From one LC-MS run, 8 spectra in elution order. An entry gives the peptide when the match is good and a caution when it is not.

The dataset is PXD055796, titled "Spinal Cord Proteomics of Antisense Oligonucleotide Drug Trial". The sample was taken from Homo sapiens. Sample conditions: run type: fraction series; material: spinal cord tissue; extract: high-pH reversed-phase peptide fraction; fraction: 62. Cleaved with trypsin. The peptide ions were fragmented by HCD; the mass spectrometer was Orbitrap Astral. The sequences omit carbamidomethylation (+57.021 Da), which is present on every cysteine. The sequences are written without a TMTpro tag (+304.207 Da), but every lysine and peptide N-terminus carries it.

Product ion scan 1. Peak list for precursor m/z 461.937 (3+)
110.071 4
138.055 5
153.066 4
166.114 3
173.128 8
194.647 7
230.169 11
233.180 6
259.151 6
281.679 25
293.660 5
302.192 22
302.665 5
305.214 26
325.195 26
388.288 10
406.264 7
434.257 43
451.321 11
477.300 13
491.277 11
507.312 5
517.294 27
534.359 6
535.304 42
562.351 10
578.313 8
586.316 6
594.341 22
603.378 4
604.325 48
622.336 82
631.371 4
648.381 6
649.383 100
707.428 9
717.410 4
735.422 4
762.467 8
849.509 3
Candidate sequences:
1. ETSLDT[-18.0106]K [leaning]
2. ETSLD[-18.0106]TK [doubtful]
Protein match: Glial fibrillary acidic protein (GFAP, P14136)
Fragment annotation for the first candidate: 451.321 is y1, 534.359 is y2, 649.383 is y3, 325.195 is y3^2, 762.467 is y4, 849.509 is y5, 434.257 is b1, 535.304 is b2, 622.336 is b3, 735.422 is b4, 631.371 is y3-H2O, 517.294 is b2-H2O, 604.325 is b3-H2O, 717.410 is b4-H2O, 406.264 is a1, 507.312 is a2, 594.341 is a3, 707.428 is a4, 305.214 is whole tag

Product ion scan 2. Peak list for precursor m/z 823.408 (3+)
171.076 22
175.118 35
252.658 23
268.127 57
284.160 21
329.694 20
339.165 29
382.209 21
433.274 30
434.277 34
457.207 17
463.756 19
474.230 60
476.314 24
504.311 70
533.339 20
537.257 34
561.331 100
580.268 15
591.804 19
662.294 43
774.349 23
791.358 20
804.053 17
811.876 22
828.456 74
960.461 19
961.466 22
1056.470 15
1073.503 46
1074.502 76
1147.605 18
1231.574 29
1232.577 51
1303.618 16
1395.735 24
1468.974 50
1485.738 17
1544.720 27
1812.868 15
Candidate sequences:
1. GAAGPP[+15.9949]GPP[+15.9949]GAAGTP[+15.9949]GLQGMP[+15.9949]GER [doubtful]
Fragment annotation: 175.118 is y1, 474.230 is y4, 662.294 is y6, 960.461 is y9, 1073.503 is y10, 537.257 is y10^2, 1231.574 is y12, 433.274 is b2, 504.311 is b3, 561.331 is b4, 828.456 is b7, 1395.735 is b14, 457.207 is y4-NH3, 1056.470 is y10-NH3, 811.876 is y17-H2O^2, 476.314 is a3, 533.339 is a4, 171.076 is internal P[+15.9949]G, 268.127 is internal GPP[+15.9949], 284.160 is internal P[+15.9949]GL, 339.165 is internal AGPP[+15.9949], 961.466 is y9 13C

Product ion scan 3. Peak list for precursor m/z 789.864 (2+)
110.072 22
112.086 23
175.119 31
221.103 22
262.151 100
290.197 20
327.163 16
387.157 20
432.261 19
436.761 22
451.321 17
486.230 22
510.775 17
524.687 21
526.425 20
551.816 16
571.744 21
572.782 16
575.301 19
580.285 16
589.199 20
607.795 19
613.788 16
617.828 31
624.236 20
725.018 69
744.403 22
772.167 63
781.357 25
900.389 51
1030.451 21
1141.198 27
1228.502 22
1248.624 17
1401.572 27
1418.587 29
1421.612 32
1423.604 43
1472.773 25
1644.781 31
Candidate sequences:
1. MGADYLSCDSR [leaning]
Fragment annotation: 175.119 is y1, 262.151 is y2, 624.236 is y5, 900.389 is y7, 781.357 is prec-NH3^2, 112.086 is imm R-NH3

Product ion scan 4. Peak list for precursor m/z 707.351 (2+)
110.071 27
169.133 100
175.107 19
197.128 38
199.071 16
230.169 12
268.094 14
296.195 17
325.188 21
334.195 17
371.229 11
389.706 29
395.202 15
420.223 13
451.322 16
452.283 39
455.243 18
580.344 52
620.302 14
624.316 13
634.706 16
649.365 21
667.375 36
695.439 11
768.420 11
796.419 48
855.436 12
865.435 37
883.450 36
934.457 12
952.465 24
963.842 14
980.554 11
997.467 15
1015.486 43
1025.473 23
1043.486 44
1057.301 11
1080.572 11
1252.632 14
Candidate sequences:
1. FQSESCPVVG [confident]
Mods: only the fixed ones
Protein match: Kinesin-like protein KIF1A (KIF1A, Q12756)
Residues whose order the peaks leave open: P7-V8, V9-G10
Fragment annotation: 175.107 is y2, 371.229 is y4, 452.283 is b1, 580.344 is b2, 667.375 is b3, 796.419 is b4, 883.450 is b5, 1043.486 is b6, 649.365 is b3-H2O, 865.435 is b5-H2O, 1025.473 is b6-H2O, 768.420 is a4, 1015.486 is a6, 296.195 is internal PVV

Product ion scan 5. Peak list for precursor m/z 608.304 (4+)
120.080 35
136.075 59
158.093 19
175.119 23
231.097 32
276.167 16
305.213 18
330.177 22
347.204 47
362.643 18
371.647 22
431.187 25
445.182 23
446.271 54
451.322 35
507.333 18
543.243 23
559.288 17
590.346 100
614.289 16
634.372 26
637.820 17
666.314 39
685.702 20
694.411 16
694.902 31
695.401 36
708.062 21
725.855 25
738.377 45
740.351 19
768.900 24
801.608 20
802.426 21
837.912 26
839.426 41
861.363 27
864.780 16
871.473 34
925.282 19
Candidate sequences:
1. VADPDHDHT[-18.0106]GFLTEYVATR [tentative]
2. VADPDHD[-18.0106]HTGFLTEYVATR [doubtful]
Protein match: Mitogen-activated protein kinase 1 (MAPK1, P28482)
Fragment annotation for the first candidate: 175.119 is y1, 276.167 is y2, 347.204 is y3, 446.271 is y4, 738.377 is y6, 839.426 is y7, 614.289 is y16^3, 590.346 is b3, 802.426 is b5, 666.314 is b10^2, 158.093 is y1-NH3, 330.177 is y3-NH3, 837.912 is b13-H2O^2, 231.097 is internal TE, 120.080 is imm F, 136.075 is imm Y, 305.213 is whole tag

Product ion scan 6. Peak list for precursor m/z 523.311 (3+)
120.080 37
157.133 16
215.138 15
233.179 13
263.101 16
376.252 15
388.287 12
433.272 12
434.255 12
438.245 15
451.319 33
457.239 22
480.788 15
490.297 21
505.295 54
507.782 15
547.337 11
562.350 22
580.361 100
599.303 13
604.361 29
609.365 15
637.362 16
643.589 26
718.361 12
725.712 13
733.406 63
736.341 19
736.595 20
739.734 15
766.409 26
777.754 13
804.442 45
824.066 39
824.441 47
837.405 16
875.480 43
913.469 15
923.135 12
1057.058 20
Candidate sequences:
1. AEVEAALEK [confident]
Mods: only the fixed ones
Protein match: Plectin (PLEC, Q15149)
Residues whose order the peaks leave open: none
Fragment annotation: 451.319 is y1, 580.361 is y2, 376.252 is b1, 505.295 is b2, 604.361 is b3, 733.406 is b4, 804.442 is b5, 875.480 is b6, 562.350 is y2-H2O

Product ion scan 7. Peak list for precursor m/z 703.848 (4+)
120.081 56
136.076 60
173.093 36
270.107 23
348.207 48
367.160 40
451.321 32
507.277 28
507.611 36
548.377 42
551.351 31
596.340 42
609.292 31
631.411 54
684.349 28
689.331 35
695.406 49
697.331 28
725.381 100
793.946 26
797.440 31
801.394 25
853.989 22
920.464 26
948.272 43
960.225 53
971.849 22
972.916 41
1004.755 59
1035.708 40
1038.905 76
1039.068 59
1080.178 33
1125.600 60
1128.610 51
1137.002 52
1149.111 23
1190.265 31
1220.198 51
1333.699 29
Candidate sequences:
1. SGFEPPGDIEFEDYTQPM[+15.9949]K at M+1 [tentative]
2. SGFEPPGDIEFEDYTQP[+15.9949]MK at M+1 [doubtful]
Fragment annotation for the first candidate: 451.321 is y1, 695.406 is y3, 348.207 is y3^2, 596.340 is b3, 725.381 is b4, 631.411 is y3-CH4SO, 270.107 is internal PGD, 367.160 is internal PPGD, 609.292 is internal PPGDIE, 120.081 is imm F, 136.076 is imm Y

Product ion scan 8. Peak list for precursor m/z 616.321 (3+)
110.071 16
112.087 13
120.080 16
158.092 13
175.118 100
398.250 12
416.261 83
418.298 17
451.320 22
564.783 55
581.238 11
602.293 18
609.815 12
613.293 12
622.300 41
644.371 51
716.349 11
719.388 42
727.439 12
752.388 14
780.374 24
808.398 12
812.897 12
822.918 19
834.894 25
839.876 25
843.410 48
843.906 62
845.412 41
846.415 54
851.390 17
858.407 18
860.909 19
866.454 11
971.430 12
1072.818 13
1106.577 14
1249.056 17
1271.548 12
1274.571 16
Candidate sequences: none found